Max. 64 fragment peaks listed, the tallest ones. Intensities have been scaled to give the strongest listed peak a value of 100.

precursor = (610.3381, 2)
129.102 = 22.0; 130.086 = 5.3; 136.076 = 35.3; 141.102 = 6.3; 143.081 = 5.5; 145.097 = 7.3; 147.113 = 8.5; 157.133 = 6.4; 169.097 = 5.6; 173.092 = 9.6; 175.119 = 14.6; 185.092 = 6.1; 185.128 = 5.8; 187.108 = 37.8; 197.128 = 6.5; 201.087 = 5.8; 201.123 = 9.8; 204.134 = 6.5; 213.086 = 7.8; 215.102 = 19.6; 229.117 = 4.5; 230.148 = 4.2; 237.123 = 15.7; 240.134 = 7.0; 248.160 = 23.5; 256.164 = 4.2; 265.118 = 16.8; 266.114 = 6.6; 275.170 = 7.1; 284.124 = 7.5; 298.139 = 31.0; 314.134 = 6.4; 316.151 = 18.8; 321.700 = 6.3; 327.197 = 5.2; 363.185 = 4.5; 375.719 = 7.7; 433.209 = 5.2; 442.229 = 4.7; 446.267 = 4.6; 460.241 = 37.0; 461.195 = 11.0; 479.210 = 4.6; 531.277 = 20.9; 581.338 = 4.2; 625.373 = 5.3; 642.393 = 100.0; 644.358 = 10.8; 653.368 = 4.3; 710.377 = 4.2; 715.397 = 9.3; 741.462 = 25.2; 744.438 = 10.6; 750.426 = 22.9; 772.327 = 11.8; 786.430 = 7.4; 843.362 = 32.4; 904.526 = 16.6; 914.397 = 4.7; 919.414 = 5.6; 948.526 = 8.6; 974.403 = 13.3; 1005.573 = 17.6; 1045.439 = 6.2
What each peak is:
642.393 y6
187.108 a2
136.076 imm. Y
298.139 b3-H2O
741.462 y7
215.102 b2
316.151 b3
1005.573 y9
265.118 int(TY)
904.526 y8
237.123 int(TY-CO)
175.119 y1
201.123 int(VT)
197.128 int(VP)
157.133 int(AL-CO)
321.700 y6^2+
185.128 int(AL)
479.210 b4
Ranked matches:
1) DVTYVPVSALR (99%)
Modifications: none | Chemical formula: C55H90N14O17 | Error: +0.7 ppm | Explained intensity: 47% | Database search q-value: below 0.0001 | Protein: sulfate adenylyltransferase (cysN, Q1LJJ1) | Taxon: Cupriavidus metallidurans | Precursor neutral mass: 1218.662 Da

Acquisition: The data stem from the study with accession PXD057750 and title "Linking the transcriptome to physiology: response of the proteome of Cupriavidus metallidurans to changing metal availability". Derived from Cupriavidus metallidurans CH34. The sample: medium: Tris-buffered mineral salt medium with sodium gluconate. The enzyme used for digestion was trypsin. Instrument: Orbitrap Exploris 480 (fragmentation by HCD).